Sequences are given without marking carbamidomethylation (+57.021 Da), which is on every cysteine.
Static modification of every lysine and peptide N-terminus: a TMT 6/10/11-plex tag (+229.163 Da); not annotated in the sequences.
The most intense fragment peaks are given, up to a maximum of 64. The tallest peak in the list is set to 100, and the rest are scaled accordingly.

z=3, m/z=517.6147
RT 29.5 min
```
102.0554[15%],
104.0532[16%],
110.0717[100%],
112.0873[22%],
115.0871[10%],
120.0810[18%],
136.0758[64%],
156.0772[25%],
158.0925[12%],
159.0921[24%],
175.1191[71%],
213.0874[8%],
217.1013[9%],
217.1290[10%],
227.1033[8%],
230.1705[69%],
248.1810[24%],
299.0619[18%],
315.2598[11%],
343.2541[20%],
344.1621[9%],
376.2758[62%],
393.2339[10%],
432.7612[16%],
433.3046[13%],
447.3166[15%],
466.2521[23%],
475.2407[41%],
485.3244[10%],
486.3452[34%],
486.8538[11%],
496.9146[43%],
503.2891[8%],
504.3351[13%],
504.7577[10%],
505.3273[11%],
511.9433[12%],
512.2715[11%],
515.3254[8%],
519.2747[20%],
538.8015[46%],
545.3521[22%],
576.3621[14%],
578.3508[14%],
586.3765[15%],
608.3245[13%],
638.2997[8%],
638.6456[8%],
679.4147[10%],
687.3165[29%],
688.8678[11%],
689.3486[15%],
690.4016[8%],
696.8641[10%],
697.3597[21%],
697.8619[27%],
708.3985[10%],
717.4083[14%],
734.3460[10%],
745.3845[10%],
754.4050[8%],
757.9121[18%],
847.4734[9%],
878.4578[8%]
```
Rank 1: ITTYRPDWNR 95%
Modifications: only the fixed ones
Formula: C67[13C]4H108N19[15N]O19
Cleavages seen: 5 of 9
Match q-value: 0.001
Protein match: Selenoprotein M (Selenom, A0A0G2JZZ4)
Location: 24-33
Neutral mass: 1549.822 Da
Specificity: one end was not made by the enzyme
Stretches of unproven order: Y4-R5, P6-D7, W8-N9
Labelled peaks: {"175.1191": "y1", "230.1705": "tag ion", "136.0758": "imm Y", "538.8015": "b7²⁺", "475.2407": "y3", "687.3165": "y5", "159.0921": "imm W", "545.3521": "b3", "112.0873": "imm R-NH3", "343.2541": "b1", "432.7612": "b5²⁺", "158.0925": "y1-NH3", "511.9433": "p-NH3³⁺", "315.2598": "a1", "688.8678": "b9²⁺", "344.1621": "y5²⁺", "690.4016": "b4-H2O"}

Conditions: Organism of origin: Rattus norvegicus. Sample details: material: adenohypophysis; multiplexed conditions: negative control and GnRH (gonadorelin) treated. The digest was prepared with trypsin. Setup: Q Exactive HF, HCD.